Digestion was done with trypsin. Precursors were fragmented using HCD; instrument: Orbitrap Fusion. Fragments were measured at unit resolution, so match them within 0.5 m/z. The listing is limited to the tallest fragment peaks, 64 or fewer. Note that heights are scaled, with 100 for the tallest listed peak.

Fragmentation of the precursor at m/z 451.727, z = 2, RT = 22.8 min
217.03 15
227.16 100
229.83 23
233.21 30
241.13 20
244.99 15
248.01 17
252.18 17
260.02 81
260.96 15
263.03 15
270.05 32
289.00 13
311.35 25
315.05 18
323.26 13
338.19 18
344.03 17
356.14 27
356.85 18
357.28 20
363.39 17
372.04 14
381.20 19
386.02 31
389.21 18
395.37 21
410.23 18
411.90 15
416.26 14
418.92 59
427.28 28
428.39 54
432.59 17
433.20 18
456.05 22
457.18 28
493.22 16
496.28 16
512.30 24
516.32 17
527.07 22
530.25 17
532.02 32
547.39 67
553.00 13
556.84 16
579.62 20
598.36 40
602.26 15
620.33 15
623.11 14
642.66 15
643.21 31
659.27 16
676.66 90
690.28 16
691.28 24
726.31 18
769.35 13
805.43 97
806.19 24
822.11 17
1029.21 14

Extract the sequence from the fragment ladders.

The precursor at m/z 451.727 with charge 2+ has a neutral mass of 901.439 Da.

y series from the C-terminal end, starting value H2O + H+ (19.018):
y 389.21: +370.19 = residues not identified by this step
y 547.39: +158.18 = maybe A + S, or G + T; order not shown
y 805.43: +258.04 = possibly E + E
The whole peptide (MH+) lies 97.02 above the last y ion, matching P

For the b series, read from the N-terminus and start from a proton (1.007):
b2 227.16: +226.15 = maybe E + P, or L/I + L/I; order not shown
b3 356.14: +128.98 = E
b4 427.28: +71.14 = A
b6 643.21: +215.93 = maybe C + L/I, or D + T, or E + S; order not shown
Step from the last b ion to MH+ less water: 241.23 = maybe K/Q + L/I; order not shown

Between the cleavages of b 227.16 and y 805.43, by the precursor mass: 129.14 = E
Between the cleavages of b 427.28 and y 389.21, by the precursor mass: 86.96 = S
Between the cleavages of b 643.21 and y 389.21, by the precursor mass: 128.97 = E

Partial sequence: PEEASE[241.23 Da].

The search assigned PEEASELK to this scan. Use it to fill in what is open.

The gap of 241.23 is LK, calculated 241.179.
Its calculated mass is 901.439 Da, and the precursor gives 901.439.

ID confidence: 0.99
Ion assignments: 227.16 = b2, 338.19 = b3-H2O, 356.14 = b3, 389.21 = y3, 427.28 = b4, 496.28 = b5-H2O, 547.39 = y5, 643.21 = b6, 805.43 = y7